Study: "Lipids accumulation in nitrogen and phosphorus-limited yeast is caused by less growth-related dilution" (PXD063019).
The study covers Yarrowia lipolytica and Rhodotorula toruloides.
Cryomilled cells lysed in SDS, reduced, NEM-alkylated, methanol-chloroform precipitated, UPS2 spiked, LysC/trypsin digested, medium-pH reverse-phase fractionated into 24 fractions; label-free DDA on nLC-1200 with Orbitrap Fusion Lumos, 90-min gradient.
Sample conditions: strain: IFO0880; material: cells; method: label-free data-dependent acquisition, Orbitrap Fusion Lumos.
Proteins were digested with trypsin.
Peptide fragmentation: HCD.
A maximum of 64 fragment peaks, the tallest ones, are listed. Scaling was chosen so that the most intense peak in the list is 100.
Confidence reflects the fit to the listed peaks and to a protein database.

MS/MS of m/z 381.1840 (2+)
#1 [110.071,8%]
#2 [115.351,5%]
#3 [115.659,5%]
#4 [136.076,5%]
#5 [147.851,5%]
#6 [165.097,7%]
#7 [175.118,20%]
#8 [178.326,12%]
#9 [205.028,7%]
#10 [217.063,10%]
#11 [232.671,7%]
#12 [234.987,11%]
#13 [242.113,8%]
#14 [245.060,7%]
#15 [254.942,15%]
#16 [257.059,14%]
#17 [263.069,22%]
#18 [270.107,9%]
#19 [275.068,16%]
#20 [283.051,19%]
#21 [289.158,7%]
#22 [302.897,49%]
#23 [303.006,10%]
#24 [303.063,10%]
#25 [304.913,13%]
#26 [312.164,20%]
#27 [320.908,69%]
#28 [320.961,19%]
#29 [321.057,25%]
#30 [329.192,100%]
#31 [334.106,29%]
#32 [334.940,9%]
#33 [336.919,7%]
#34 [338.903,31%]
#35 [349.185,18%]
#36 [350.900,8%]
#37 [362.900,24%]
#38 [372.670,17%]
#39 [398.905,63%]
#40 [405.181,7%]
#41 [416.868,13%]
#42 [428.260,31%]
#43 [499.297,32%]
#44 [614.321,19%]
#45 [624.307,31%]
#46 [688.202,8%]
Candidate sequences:
- M(ox)DAVPGR (prob. 0.99)
Molecular formula: C30H52N10O11S
Error: -0.4 ppm
From protein: Cytochrome c oxidase subunit 2 (FGENESH: predicted gene_4.2, A0A0K3CCV0)
Position in protein: 161-167
Measured neutral mass: 760.353 Da
Order taken from the database: P5-G6
Assigned peaks: 175.12 -> y1; 245.06 -> b2-H2O; 263.07 -> b2; 270.11 -> b3-CH4SO; 312.16 -> y3-NH3; 329.19 -> y3; 334.11 -> b3; 349.19 -> prec-CH4SO^2+; 372.67 -> prec-NH3^2+; 428.26 -> y4; 499.30 -> y5; 614.32 -> y6